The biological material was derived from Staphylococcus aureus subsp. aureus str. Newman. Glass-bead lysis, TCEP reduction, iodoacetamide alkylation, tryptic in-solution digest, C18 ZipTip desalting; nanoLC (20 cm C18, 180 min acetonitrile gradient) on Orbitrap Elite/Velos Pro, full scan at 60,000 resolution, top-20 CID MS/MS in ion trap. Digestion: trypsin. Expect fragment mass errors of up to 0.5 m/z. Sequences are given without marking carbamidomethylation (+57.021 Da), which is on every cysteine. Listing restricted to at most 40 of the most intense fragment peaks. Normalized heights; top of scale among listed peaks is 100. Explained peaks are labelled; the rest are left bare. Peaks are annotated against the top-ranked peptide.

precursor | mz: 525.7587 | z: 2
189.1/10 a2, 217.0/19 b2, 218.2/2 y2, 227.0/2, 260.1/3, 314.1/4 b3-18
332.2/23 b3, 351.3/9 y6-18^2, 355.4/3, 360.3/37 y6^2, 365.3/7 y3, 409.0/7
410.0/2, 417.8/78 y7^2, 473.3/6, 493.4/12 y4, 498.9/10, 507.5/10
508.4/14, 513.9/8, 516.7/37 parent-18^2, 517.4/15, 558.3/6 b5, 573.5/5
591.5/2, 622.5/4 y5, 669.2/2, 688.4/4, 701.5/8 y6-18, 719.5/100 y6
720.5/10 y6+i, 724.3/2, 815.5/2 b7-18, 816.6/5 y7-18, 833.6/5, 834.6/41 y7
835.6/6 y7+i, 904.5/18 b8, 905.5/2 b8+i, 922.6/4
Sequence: SEDPEKFAK
Probability: 99%
Chemical formula: C46H71N11O17 | Calculated monoisotopic mass: 1049.5029 Da | Precursor mass error: -0.1 ppm | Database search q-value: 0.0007 | Source protein: Pyridoxal 5'-phosphate synthase subunit PdxS (pdxS, A6QEH1) | Observed mass: 1049.503 Da